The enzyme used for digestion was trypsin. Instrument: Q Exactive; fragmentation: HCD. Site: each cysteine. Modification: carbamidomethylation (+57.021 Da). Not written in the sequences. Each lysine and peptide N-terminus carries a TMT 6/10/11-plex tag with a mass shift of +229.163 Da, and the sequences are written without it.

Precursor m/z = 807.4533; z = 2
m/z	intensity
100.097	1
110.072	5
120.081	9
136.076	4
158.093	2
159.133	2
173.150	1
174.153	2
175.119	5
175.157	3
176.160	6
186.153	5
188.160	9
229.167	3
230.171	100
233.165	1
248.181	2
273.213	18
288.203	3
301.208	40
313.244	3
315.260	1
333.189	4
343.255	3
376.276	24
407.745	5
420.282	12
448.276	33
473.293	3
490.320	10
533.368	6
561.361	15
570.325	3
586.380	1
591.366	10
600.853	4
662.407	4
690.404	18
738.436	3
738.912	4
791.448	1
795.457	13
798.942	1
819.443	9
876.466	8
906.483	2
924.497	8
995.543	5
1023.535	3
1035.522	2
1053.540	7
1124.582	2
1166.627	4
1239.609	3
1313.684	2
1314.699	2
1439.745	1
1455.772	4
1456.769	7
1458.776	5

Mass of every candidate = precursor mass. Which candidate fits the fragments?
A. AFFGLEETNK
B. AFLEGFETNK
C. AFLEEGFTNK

Candidate C. Matched b and y ion counts: 9 for A, 13 for B and 17 for C.

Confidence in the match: confident
Peak identities:
ion	m/z
y1	376.28
y2	490.32
y3	591.37
y4	738.44
y5	795.46
y6	924.50
y7	1053.54
y8	1166.63
y9	1313.68
b1	301.21
b2	448.28
b3	561.36
b4	690.40
b5	819.44
b6	876.47
b7	1023.54
b8	1124.58
y2-NH3	473.29
y6-H2O	906.48
y7-H2O	1035.52
a1	273.21
a2	420.28
a3	533.37
a4	662.41
a5	791.45
a7	995.54
p-NH3++	798.94
Imm-F	120.08
tag ion	230.17
y9 iso1	1314.70